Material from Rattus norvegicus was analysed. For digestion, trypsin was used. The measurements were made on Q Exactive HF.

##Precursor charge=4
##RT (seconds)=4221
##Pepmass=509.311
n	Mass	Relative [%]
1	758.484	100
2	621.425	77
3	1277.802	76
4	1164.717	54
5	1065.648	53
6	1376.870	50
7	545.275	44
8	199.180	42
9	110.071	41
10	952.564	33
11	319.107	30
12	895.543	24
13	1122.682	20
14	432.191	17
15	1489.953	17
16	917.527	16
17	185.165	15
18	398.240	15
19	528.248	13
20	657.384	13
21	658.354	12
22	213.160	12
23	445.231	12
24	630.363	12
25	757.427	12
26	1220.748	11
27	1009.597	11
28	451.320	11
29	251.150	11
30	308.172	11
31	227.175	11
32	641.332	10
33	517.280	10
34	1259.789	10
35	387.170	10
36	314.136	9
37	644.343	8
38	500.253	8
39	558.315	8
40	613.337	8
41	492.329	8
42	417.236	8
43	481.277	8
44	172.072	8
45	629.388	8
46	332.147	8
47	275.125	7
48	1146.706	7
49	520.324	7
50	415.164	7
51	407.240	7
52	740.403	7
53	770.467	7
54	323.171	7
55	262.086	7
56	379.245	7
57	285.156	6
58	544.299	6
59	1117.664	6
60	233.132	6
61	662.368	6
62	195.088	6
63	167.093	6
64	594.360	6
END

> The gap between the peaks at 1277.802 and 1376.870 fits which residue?
The residue matching the gap of 99.068 is valine (V), residue mass 99.068.

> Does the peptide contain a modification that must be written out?
Modified: yes (oxidation on M5 and a TMTpro tag on K16).

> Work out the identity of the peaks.
  451.320 y_1 +K[TMTpro]
  621.425 y_3 +LG
  758.484 y_4 +H
  895.543 y_5 +H
  952.564 y_6 +G
  1065.648 y_7 +L
  1164.717 y_8 +V
  1277.802 y_9 +I
  1376.870 y_10 +V
  1489.953 y_11 +I
  227.175 b_2 +LL
  398.240 b_4 +GN
  545.275 b_5 +M[Oxidation]
  658.354 b_6 +I
  757.427 b_7 +V
  481.277 b_5-CH4SO
  528.248 b_5-NH3
  594.360 b_6-CH4SO
  641.332 b_6-NH3
  740.403 b_7-NH3
  630.363 b_12-NH3(2+)
  199.180 a_2
  517.280 a_5
  167.093 internal GH-CO
  172.072 internal GN
  185.165 internal IV-CO
  195.088 internal GH
  213.160 internal IV
  251.150 internal HL
  262.086 internal NM[Oxidation]
  275.125 internal HH
  285.156 internal LGN
  308.172 internal LGH
  319.107 internal GNM[Oxidation]
  332.147 internal GHH
  407.240 internal VLGH
  432.191 internal LGNM[Oxidation]
  445.231 internal LGHH
  110.071 Imm-H

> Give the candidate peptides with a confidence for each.
LLGNM[Oxidation]IVIVLGHHLGK[TMTpro] [almost certain]

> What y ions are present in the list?
y1, y3, y4, y5, y6, y7, y8, y9, y10 and y11.

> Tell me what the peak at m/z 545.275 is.
m/z 545.275, ion b_5, the first 5 residues (LLGNM), charge 1+.